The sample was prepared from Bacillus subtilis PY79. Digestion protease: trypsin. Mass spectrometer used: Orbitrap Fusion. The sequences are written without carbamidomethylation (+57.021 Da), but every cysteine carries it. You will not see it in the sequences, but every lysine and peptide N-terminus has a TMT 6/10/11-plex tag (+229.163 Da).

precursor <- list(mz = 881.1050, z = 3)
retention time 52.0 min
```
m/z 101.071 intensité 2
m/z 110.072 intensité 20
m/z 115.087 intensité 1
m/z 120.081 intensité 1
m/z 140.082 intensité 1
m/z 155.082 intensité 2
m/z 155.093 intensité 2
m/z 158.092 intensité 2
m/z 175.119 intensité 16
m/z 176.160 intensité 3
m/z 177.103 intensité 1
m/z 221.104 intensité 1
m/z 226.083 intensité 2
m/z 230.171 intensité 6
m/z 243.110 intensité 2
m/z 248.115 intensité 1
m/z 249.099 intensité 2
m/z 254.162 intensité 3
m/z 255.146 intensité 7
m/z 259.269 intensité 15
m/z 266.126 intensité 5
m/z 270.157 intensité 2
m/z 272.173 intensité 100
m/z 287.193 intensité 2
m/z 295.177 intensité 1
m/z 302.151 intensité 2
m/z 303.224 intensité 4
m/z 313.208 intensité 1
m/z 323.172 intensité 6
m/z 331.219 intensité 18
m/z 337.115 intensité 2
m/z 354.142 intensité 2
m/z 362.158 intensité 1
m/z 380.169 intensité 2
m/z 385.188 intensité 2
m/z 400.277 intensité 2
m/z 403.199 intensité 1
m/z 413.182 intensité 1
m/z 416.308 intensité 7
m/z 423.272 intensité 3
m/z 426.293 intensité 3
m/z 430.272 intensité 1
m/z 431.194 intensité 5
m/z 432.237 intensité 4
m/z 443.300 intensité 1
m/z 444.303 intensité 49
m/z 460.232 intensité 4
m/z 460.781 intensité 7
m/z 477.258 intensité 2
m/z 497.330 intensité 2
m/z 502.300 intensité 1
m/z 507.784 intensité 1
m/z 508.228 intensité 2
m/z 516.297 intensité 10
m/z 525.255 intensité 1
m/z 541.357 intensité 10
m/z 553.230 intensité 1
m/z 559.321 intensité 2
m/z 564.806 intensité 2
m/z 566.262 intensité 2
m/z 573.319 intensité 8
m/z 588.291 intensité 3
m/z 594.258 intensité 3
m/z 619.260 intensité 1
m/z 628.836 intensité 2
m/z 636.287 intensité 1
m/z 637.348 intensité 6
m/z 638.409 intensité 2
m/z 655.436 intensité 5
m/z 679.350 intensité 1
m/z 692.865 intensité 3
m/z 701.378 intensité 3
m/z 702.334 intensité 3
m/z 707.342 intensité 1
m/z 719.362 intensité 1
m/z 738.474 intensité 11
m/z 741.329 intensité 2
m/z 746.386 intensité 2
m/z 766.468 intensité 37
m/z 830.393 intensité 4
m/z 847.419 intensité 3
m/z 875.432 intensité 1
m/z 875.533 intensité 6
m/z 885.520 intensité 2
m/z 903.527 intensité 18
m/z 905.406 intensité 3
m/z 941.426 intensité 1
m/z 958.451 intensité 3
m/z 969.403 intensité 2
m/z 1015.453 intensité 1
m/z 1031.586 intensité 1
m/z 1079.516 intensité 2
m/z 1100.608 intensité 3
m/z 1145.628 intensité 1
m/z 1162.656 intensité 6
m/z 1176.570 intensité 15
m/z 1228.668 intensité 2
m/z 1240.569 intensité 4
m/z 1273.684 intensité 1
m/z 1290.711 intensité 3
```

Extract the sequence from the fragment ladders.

The precursor appears at m/z 881.1050 with charge 3+; its neutral mass is 2640.293 Da.

y ladder, starting at 19.018 for water plus a proton, read from the C-terminus:
y1 175.119: +156.101 = R
y2 272.173: +97.054 = P
y 1240.569: +968.396 = an open gap
Subtracting the last y ion from MH+: 1400.73 = an open gap

Here is the b series, read from the N-terminus and starting from a proton (1.007):
b1 331.219: +330.212 = T with the terminal +229.16
b2 444.303: +113.084 = L/I
b3 541.357: +97.054 = P
b4 638.409: +97.052 = P
b5 766.468: +128.059 = Q
b6 903.527: +137.059 = H
b7 1031.586: +128.059 = Q
b8 1145.628: +114.042 = N
b9 1273.684: +128.056 = Q

Given the precursor mass, the b ion at 1273.684 and the y ion at 1240.569 break bonds that are 128.05 apart: Q

From these steps alone: TLPPQHQNQQ[968.396]PR. Leu and Ile weigh the same, so both are written L.

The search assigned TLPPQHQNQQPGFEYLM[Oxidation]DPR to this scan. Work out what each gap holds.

968.396 Da is PGFEYLM[Oxidation]D, whose residues add up to 968.395.
Total: 2640.296 Da calculated, 2640.293 Da from the precursor.

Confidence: 0.95
Marked peaks: 175.119 = y1 +R, 272.173 = y2 +P, 1240.569 = y10, 331.219 = b1 +T, 444.303 = b2 +L, 541.357 = b3 +P, 638.409 = b4 +P, 766.468 = b5 +Q, 903.527 = b6 +H, 1031.586 = b7 +Q, 516.297 = b7++, 1145.628 = b8 +N, 573.319 = b8++, 1273.684 = b9 +Q, 637.348 = b9++, 701.378 = b10++ +Q, 158.092 = y1-NH3, 254.162 = y2-H2O, 255.146 = y2-NH3, 746.386 = y6-CH4SO, 1079.516 = y9-CH4SO, 426.293 = b2-H2O, 885.520 = b6-H2O, 507.784 = b7-NH3++, 564.806 = b8-NH3++, 628.836 = b9-NH3++, 692.865 = b10-NH3++, 1176.570 = b18-H2O++, 303.224 = a1, 416.308 = a2, 738.474 = a5, 875.533 = a6, 875.432 = precursor-NH3+++, 155.082 = int PG, 243.110 = int QN, 266.126 = int QH, 302.151 = int PGF, 323.172 = int PPQ, 380.169 = int HQN, 431.194 = int PGFE, 460.232 = int PPQH, 508.228 = int QHQN, 553.230 = int EYLM[Oxidation], 588.291 = int PPQHQ, 594.258 = int PGFEY, 702.334 = int PPQHQN, 707.342 = int PGFEYL, 101.071 = immonium Q, 110.072 = immonium H, 120.081 = immonium F, 230.171 = cleaved tag